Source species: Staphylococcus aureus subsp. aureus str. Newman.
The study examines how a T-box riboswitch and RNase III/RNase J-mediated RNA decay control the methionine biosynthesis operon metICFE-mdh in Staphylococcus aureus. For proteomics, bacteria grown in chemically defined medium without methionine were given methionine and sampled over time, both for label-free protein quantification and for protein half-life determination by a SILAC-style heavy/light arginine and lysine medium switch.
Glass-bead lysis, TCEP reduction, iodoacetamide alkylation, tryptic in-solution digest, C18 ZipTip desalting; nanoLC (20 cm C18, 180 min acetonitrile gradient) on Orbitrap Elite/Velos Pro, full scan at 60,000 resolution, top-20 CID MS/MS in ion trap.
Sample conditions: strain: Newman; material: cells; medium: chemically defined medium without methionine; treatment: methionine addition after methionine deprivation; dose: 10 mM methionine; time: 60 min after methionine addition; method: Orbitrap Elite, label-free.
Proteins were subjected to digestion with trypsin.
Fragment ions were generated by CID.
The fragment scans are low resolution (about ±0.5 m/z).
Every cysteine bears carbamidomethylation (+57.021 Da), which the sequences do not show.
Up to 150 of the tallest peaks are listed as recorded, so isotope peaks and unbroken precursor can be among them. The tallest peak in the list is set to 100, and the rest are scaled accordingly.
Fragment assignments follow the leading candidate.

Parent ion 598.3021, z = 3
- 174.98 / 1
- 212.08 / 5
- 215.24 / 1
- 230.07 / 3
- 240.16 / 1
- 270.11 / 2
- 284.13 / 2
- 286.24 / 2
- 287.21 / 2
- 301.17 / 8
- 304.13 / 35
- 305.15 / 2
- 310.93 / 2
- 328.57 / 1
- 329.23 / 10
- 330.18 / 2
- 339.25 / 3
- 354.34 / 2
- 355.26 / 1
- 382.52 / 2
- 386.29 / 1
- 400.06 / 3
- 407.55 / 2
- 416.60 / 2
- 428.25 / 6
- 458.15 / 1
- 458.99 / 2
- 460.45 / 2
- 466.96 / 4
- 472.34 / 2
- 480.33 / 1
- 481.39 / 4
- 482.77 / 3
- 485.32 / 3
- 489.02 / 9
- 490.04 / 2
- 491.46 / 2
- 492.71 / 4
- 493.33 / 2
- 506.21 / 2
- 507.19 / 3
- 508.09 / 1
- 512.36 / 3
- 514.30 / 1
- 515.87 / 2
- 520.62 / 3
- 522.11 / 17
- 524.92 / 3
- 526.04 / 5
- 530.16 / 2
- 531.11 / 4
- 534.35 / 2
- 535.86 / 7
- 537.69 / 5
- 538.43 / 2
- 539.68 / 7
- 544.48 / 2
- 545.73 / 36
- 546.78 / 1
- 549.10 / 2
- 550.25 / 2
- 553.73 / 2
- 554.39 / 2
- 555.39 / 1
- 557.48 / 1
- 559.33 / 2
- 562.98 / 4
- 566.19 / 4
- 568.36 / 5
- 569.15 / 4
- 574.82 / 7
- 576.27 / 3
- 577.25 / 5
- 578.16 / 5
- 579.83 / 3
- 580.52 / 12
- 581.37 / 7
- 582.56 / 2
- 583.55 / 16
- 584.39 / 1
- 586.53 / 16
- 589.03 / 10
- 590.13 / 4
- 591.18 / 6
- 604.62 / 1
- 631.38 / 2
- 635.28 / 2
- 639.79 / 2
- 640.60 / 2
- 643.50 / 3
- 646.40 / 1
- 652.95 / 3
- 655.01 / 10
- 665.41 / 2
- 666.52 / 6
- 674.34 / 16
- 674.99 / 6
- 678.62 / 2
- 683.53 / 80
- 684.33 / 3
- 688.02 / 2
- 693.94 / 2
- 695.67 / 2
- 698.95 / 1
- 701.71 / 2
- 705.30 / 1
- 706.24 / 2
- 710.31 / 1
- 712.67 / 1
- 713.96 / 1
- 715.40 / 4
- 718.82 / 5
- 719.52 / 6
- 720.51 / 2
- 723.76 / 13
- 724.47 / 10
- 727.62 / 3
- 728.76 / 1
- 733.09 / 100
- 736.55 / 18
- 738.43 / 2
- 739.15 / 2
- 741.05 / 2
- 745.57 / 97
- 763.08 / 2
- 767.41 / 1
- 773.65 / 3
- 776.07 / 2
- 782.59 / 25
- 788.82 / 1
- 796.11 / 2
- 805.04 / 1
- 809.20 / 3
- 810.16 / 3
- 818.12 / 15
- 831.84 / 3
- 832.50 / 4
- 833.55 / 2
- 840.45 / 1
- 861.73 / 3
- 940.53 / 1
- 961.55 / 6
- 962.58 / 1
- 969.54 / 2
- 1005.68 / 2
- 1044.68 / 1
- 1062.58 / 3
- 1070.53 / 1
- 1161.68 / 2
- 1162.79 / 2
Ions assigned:
| m/z | ion |
|---|---|
| 230.07 | b3 |
| 304.13 | y2 |
| 329.23 | b4 |
| 428.25 | b5 |
| 489.02 | y13(3+) |
| 522.11 | y14(3+) |
| 535.86 | y9(2+) |
| 545.73 | y15(3+) |
| 586.53 | b7 |
| 591.18 | y5 |
| 655.01 | y11(2+) |
| 674.34 | y12-18(2+) |
| 683.53 | y12(2+) |
| 719.52 | y6 |
| 720.51 | y6 isotope |
| 733.09 | y13(2+) |
| 736.55 | b15-18(2+) |
| 745.57 | b15(2+) |
| 782.59 | y14(2+) |
| 818.12 | y15(2+) |
| 832.50 | y7 |
| 833.55 | y7 isotope |
| 961.55 | b10 |
| 962.58 | b10 isotope |
| 969.54 | y8 |
Putative peptide: ASAVVGTHTHIQTADER
How sure: 99%
Alternative assignments: none in contention
Calculated monoisotopic mass: 1791.8864 Da
Mass error: -1.1 ppm
Intensity explained: 59%
Bonds covered: 12 of 16
Order not shown by the fragments: A1-S2, T13-D15, E16-R17